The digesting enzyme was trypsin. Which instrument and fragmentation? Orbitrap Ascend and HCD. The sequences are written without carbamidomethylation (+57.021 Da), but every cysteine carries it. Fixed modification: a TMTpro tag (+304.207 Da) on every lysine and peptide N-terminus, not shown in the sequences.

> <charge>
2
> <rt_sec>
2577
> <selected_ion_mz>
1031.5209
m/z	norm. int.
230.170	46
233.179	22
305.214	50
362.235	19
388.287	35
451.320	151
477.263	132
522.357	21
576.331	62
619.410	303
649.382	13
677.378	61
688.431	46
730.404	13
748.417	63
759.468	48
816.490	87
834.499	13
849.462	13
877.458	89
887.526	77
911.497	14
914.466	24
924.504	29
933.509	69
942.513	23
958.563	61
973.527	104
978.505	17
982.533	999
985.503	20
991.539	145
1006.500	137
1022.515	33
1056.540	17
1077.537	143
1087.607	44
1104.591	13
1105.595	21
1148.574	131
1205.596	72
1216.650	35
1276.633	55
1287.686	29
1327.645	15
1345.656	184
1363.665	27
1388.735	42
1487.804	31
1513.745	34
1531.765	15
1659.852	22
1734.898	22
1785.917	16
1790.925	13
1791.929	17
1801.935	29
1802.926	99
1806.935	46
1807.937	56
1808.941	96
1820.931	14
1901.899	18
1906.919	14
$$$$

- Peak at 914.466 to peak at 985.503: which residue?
  A gap of 71.037 fits alanine (A), residue mass 71.037.

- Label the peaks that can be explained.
  451.320 [y1 +K], 522.357 [y2 +A], 619.410 [y3 +P], 914.466 [y6 +GAS(ph)], 985.503 [y7 +A], 1056.540 [y8 +A], 362.235 [b1 +G], 477.263 [b2 +D], 576.331 [b3 +V], 677.378 [b4 +T], 748.417 [b5 +A], 877.458 [b6 +E], 1006.500 [b7 +E], 1077.537 [b8 +A], 1148.574 [b9 +A], 1205.596 [b10 +G], 1276.633 [b11 +A], 688.431 [y4-H3PO4], 759.468 [y5-H3PO4], 816.490 [y6-H3PO4], 887.526 [y7-H3PO4], 958.563 [y8-H3PO4], 1087.607 [y9-H3PO4], 1216.650 [y10-H3PO4], 1287.686 [y11-H3PO4], 1388.735 [y12-H3PO4], 1487.804 [y13-H3PO4], 730.404 [b5-H2O], 1345.656 [b12-H3PO4], 1513.745 [b14-H3PO4], 649.382 [a4], 849.462 [a6], 978.505 [a7], 982.533 [prec-H3PO4++], 1022.515 [prec-H2O++], 305.214 [intact tag]

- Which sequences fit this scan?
  GDVTAEEAAGAS(ph)PAK
Estimated confidence: 99%

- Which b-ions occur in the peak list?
  b1, b2, b3, b4, b5, b6, b7, b8, b9, b10 and b11.